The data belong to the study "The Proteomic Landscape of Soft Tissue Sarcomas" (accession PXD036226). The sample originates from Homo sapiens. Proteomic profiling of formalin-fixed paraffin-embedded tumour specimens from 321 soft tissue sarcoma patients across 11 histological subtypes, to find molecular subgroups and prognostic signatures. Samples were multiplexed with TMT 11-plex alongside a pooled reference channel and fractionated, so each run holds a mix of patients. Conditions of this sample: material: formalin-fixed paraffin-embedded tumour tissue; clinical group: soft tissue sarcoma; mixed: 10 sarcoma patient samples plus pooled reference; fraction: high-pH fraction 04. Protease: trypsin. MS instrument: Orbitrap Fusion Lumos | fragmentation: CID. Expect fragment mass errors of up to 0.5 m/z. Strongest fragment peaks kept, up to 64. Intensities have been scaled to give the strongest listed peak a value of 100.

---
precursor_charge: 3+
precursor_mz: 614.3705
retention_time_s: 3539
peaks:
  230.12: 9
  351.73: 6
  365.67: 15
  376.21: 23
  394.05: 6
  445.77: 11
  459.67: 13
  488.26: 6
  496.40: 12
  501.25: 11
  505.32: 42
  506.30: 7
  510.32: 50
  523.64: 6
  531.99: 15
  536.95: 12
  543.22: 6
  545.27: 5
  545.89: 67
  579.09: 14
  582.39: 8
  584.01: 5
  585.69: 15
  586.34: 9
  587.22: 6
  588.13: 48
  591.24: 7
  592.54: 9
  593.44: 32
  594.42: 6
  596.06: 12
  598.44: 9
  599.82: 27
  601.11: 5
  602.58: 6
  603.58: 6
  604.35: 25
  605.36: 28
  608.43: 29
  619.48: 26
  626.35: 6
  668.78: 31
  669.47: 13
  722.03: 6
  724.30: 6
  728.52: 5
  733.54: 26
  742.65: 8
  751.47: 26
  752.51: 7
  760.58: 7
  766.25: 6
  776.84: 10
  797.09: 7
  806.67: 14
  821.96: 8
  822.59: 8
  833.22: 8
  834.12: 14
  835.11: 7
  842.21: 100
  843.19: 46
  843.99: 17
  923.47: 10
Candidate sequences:
  [TMT6plex]-K[TMT6plex]E[Methyl]GMTAFVEK[TMT6plex] - very likely, 90%
Calculated mass: 1840.0737 Da; Mass error: +8.7 ppm; Share of listed intensity explained: 40%; Bond coverage: 7 of 9; From protein: Enoyl-CoA hydratase, mitochondrial (ECHS1, P30084); Residues the ladder does not order: K1-E2, G3-M4
Peaks accounted for:
b6(2+): 545.89
b5(2+): 510.32
y2: 505.32
b8(2+): 668.78
prec-18(3+): 608.43
b9(2+): 733.54
y4: 751.47
y3: 604.35
y1: 376.21
b2(2+): 365.67
b4(2+): 459.67
b6-18(2+): 536.95
b5-18(2+): 501.25
y6: 923.47
y3-18: 586.34
y5: 822.59
y2 M+1: 506.30
y4 M+1: 752.51
y2-17: 488.26